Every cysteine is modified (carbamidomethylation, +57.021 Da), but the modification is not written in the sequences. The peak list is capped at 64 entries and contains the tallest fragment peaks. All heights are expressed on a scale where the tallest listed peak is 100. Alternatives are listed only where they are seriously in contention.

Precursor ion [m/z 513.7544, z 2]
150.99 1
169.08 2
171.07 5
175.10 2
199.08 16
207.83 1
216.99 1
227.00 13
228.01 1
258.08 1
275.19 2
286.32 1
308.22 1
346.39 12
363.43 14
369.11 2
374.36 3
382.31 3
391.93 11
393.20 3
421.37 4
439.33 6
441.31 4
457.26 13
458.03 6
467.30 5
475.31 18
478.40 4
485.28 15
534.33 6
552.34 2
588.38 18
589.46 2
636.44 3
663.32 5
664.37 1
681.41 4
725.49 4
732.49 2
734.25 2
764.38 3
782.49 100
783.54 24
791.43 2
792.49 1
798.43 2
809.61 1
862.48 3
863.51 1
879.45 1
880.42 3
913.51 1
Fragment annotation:
y4	346.39
y5 +E	475.31
y6 +I	588.38
y7 +H	725.49
y7²⁺	363.43
y8 +G	782.49
y8²⁺	391.93
b4	439.33
b5 +I	552.34
b6 +E	681.41
b9 +AGA	880.42
y8-H2O	764.38
b4-H2O	421.37
b5-H2O	534.33
b6-H2O	663.32
b8-H2O	791.43
b9-H2O	862.48
y9²⁺ or y5-H2O	457.26
y6 iso1	589.46
b6-H2O iso1	664.37
y8 iso1	783.54
b8-H2O iso1	792.49
b9-H2O iso1	863.51
Interpretation: [Acetyl]-AMGHIEAGAK (85%)
Monoisotopic mass: 1025.4964 Da
Explained intensity: 72%
Backbone bonds with an ion: 6 of 9
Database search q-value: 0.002
From protein: Glyceraldehyde-3-phosphate dehydrogenase 2 (gapB, O34425)
Species: Bacillus subtilis
Neutral mass: 1025.494 Da
Order taken from the database: A1-M2, A7-A9

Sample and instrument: The sample was sourced from Bacillus subtilis subsp. subtilis str. 168. Sample conditions: strain: 168; material: cells; medium: LB; extract: anti-FLAG affinity pull-down, in-gel tryptic digest. The proteins had been digested by trypsin. The instrument used was Q Exactive Plus. Fragment masses are of low resolution, good to about 0.5 m/z.